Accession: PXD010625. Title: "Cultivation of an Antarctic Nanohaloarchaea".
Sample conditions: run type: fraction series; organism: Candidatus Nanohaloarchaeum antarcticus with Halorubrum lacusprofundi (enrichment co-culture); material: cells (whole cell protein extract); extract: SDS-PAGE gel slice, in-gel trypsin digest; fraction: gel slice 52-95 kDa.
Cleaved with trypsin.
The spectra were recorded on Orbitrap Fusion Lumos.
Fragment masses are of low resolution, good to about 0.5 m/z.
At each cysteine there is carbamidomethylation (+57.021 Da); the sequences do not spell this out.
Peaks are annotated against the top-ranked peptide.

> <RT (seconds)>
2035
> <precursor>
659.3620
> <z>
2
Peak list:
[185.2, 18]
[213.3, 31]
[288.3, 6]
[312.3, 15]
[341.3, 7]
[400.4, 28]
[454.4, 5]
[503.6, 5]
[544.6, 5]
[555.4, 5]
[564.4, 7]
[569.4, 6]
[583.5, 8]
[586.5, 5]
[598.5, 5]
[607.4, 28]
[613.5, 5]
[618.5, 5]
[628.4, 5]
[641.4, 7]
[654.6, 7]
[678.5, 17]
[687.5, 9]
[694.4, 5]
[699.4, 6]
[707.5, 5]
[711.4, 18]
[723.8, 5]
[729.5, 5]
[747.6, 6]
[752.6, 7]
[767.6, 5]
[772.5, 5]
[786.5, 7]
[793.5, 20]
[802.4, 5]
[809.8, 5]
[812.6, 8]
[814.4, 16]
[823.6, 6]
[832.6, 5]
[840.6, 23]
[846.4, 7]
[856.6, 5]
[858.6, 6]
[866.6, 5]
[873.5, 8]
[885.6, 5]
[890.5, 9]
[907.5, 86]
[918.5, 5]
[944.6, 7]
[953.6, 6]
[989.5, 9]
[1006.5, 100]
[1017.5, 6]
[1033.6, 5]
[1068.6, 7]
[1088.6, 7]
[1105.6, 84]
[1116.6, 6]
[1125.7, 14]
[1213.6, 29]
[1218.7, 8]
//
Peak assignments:
- y2, 288.3
- y4, 564.4
- y5, 678.5
- y6, 793.5
- y7, 907.5
- y7++, 454.4
- y8, 1006.5
- y9, 1105.6
- y10, 1218.7
- b2, 213.3
- b3, 312.3
- y7-NH3, 890.5
- y8-NH3, 989.5
- y9-NH3, 1088.6
- b10-H2O, 1125.7
- a2, 185.2
- a8, 873.5
Interpretation: VLVVNDNFELR (0.99)
Mods: none | Matched intensity: 54% | Bonds covered: 8 of 10 | Precursor neutral mass: 1316.709 Da